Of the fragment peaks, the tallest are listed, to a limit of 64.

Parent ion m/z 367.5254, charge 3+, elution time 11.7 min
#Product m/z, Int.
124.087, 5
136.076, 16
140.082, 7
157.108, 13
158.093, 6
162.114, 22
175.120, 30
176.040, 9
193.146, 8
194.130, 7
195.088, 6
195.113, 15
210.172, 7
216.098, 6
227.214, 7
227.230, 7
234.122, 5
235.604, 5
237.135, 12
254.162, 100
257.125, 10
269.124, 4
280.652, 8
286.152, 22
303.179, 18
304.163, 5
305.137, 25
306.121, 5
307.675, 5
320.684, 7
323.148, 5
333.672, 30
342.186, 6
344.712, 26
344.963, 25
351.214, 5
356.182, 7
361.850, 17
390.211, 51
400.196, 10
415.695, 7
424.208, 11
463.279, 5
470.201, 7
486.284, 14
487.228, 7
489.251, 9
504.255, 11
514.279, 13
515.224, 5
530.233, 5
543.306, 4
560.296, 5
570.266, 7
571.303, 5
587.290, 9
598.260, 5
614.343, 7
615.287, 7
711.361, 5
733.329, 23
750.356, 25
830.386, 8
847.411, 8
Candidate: RPPYT(-h2o)NSQR [90%]
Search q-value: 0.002 | Source protein: Y-box-binding protein 1 (ybx1, B5DE31) | Position in protein: 192-200 | Observed mass: 1099.554 Da | Order not fixed by the main ion series: R1-P2
Labelled peaks: b2 (254.162); y3 (390.211); y1 (175.120); y6 (750.356); y6-NH3 (733.329); y2-NH3 (286.152); y2 (303.179); precursor-NH3^3+ (361.850); imm(Y) (136.076); internal PP (195.113); a4 (486.284); y1-H2O (157.108); b4 (514.279); b2-NH3 (237.135); y4 (504.255); y7^2+ (424.208); y5 (587.290); y7 (847.411); y7-NH3 (830.386); y7-NH3^2+ (415.695); y4-NH3 (487.228); b6^2+ (356.182); y5-NH3 (570.266); internal SQ (216.098); y1-NH3 (158.093); b3 (351.214); b6 (711.361)

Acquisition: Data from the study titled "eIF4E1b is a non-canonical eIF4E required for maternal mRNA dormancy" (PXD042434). Source organism: Danio rerio. Digestion enzyme: trypsin. Fragmentation used: HCD.